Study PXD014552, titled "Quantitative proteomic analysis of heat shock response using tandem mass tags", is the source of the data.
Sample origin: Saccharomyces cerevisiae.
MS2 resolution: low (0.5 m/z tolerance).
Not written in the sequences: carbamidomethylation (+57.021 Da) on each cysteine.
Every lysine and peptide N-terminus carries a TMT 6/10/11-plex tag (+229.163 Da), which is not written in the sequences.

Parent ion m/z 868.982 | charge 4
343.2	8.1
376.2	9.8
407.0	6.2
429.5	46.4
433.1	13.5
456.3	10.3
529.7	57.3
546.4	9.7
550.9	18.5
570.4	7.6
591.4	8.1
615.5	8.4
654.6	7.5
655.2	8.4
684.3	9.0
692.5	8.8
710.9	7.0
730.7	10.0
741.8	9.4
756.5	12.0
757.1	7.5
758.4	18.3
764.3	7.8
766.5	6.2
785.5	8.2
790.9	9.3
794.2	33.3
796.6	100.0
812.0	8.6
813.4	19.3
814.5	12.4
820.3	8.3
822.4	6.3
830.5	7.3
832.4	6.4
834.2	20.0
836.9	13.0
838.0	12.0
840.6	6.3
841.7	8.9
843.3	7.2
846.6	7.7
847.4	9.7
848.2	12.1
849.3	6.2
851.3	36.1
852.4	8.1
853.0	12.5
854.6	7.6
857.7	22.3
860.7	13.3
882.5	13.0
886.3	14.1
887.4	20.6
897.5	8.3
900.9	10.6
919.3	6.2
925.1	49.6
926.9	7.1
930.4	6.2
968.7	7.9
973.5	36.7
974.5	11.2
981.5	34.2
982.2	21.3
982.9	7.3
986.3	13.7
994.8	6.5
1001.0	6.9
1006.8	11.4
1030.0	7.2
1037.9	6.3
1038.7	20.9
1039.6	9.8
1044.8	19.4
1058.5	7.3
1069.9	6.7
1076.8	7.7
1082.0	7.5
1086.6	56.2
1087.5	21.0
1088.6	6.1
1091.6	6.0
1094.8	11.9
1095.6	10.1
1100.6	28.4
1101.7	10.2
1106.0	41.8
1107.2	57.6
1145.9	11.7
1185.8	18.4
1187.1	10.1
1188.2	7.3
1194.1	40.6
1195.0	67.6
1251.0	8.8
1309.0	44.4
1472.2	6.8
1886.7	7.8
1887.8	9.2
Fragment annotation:
- y(16)+++, 796.6
- b(7), 1086.6
- y(11)++, 925.1
- y(5)++, 429.5
- b(18)++, 1309.0
- y(16)++, 1194.1
- b(6), 973.5
- y(10)++, 851.3
- y(12)++, 981.5
- y(9)++, 794.2
- y(7), 1100.6
- b(7) isotope, 1087.5
- y(17)+++, 834.2
- b(5), 813.4
- y(7)++, 550.9
- y(4), 758.4
- b(13)++, 886.3
- b(5) isotope, 814.5
- b(11)++, 756.5
- y(15)++, 1145.9
- y(21)+++, 1006.8
- b(6) isotope, 974.5
- b(2), 456.3
- y(7) isotope, 1101.7
- b(16)++, 1187.1
- y(14)+++, 730.7
- y(1), 376.2
- b(4), 684.3
- y(17)++, 1251.0
- y(13)+++, 692.5
- y(8)++, 615.5
- b(1), 343.2
- y(15)+++, 764.3
- b(3), 570.4
- a(7), 1058.5
Putative peptide: LLNNECLPTNIIFDKENEVPERK (prob. 0.99)
Mods: only the fixed ones
Molecular formula: C145[13C]12H257N36[15N]3O46S
Monoisotopic mass: 3471.9004 Da
Intensity explained: 49%
Bond coverage: 19 of 22
Protein: Serine/threonine-protein kinase TOR2 (TOR2, P32600)
Position in protein: 1185-1207
Species: Saccharomyces cerevisiae
Precursor neutral mass: 3471.899 Da
Residues the ladder does not order: N17-E18, P20-R22